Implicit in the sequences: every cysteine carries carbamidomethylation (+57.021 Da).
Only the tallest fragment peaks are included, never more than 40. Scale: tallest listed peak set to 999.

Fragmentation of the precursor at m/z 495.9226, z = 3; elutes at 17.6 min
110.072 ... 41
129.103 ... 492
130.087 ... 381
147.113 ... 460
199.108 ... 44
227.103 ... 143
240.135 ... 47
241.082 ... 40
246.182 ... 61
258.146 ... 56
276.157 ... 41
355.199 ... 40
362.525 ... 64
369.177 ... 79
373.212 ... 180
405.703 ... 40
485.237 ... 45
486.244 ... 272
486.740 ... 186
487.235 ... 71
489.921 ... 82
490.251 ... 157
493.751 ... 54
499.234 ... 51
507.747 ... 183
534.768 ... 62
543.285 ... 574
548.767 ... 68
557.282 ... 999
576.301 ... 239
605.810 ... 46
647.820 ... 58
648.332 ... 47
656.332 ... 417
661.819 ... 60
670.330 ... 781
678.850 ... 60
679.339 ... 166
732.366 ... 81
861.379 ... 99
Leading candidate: RSESGHRGFVPEK (90%)
Elemental formula: C63H100N22O20
Monoisotopic mass: 1484.7484 Da
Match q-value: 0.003
Neutral mass: 1484.746 Da
Residues the ladder does not order: R1-R7, G8-F9
Matched peaks:
110.072 ... 41 (H immonium)
129.103 ... 492 (y_1-H2O)
130.087 ... 381 (y_1-NH3)
147.113 ... 460 (y_1)
199.108 ... 44 (int(PE-CO))
227.103 ... 143 (int(PE))
240.135 ... 47 (none)
241.082 ... 40 (none)
246.182 ... 61 (none)
258.146 ... 56 (y_2-H2O)
276.157 ... 41 (y_2)
355.199 ... 40 (y_3-H2O)
362.525 ... 64 (none)
369.177 ... 79 (none)
373.212 ... 180 (y_3)
405.703 ... 40 (b_7(2+))
485.237 ... 45 (none)
486.244 ... 272 (none)
486.740 ... 186 (none)
487.235 ... 71 (none)
489.921 ... 82 (precursor-H2O(3+))
490.251 ... 157 (precursor-NH3(3+))
493.751 ... 54 (none)
499.234 ... 51 (none)
507.747 ... 183 (b_9(2+))
534.768 ... 62 (none)
543.285 ... 574 (none)
548.767 ... 68 (b_10-NH3(2+))
557.282 ... 999 (b_10(2+))
576.301 ... 239 (none)
605.810 ... 46 (b_11(2+))
647.820 ... 58 (none)
648.332 ... 47 (none)
656.332 ... 417 (y_12-H2O(2+))
661.819 ... 60 (b_12-NH3(2+))
670.330 ... 781 (b_12(2+))
678.850 ... 60 (none)
679.339 ... 166 (none)
732.366 ... 81 (none)
861.379 ... 99 (none)

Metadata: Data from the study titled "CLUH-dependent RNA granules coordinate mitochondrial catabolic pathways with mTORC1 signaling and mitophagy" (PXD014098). In terms of species, the sample is from Mus musculus. Experimental condition: material: primary hepatocytes; genotype: liver-specific Cluh knockout. The protease here was trypsin. The fragmentation method was HCD, and the measurements were made on Q Exactive.